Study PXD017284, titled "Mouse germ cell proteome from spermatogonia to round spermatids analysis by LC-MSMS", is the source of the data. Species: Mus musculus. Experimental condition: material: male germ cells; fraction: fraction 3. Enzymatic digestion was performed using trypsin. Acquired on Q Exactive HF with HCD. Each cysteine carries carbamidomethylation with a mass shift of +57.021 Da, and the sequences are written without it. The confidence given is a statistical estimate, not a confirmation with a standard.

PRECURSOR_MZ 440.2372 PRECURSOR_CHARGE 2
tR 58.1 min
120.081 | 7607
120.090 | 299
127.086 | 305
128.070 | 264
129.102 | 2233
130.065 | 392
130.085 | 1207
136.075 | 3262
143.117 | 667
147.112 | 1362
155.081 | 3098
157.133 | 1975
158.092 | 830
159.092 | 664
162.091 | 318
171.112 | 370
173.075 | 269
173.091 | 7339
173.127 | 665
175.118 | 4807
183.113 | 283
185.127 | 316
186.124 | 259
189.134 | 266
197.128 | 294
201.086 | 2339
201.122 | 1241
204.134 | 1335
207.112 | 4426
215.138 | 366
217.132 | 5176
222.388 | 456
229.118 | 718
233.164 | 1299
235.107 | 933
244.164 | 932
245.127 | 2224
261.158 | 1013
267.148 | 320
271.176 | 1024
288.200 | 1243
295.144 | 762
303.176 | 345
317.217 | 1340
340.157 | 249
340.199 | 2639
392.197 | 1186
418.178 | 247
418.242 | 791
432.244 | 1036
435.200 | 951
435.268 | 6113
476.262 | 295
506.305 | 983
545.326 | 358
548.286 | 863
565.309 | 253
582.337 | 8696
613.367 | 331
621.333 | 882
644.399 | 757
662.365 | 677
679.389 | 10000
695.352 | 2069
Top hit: AEPFFIR
Match probability: 99%
PTMs: none | Chemical formula: C43H62N10O10 | Theoretical neutral mass: 878.4650 Da | Error: -5.9 ppm | Explained intensity: 62% | Backbone bonds with an ion: 5 of 6 | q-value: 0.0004 | From protein: Unconventional myosin-IXb (Myo9b, Q9QY06) | Organism: Mus musculus | Neutral mass: 878.460 Da | Order not shown by the fragments: A1-E2
Annotation: 679.389 (y5); 582.337 (y4); 120.081 (F immonium); 173.091 (a2); 435.268 (y3); 217.132 (int(PF-CO)); 175.118 (y1); 340.199 (y5^2+); 201.086 (b2); 245.127 (int(PF)); 233.164 (int(FI-CO)); 288.200 (y2); 392.197 (int(PFF)); 271.176 (y2-NH3); 261.158 (int(FI)); 158.092 (y1-NH3); 418.242 (y3-NH3); 295.144 (int(FF)); 662.365 (y5-NH3); 267.148 (int(FF-CO)); 565.309 (y4-NH3)